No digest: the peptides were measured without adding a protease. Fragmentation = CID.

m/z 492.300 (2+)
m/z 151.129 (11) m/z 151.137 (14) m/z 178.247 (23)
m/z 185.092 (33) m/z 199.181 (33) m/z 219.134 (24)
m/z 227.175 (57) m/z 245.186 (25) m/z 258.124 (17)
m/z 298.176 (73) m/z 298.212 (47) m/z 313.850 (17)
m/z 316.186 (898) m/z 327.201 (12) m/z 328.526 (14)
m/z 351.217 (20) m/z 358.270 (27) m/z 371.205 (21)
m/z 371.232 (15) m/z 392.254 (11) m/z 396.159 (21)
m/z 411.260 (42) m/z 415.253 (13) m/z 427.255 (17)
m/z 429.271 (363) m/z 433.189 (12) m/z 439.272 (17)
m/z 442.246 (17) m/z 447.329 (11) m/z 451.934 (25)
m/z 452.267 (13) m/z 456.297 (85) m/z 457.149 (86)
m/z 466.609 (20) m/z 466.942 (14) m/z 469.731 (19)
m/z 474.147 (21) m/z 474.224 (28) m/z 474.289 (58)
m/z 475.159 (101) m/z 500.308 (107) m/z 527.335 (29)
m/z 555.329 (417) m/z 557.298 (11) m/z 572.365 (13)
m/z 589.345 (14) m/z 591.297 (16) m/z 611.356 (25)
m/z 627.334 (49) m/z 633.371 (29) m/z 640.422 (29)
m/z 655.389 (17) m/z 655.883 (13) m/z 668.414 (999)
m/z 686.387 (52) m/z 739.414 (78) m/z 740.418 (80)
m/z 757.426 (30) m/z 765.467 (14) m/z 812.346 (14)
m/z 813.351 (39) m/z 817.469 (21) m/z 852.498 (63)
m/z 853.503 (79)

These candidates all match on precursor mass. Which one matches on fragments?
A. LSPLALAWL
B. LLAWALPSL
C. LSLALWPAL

Choice B (LLAWALPSL).

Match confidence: confident, 99%
Peak labels: y2+ (219.134), y3+ (316.186), y4+ (429.271), y5+ (500.308), y6+ (686.387), y7+ (757.426), b2+ (227.175), b3+ (298.212), b5+ (555.329), b6+ (668.414), b7+ (765.467), b8+ (852.498), y3-H2O+ (298.176), y4-H2O+ (411.260), y7-H2O+ (739.414), a2+ (199.181), a5+ (527.335), a6+ (640.422), int PS (185.092), int AW (258.124), int LAW (371.205), int LAWA (442.246)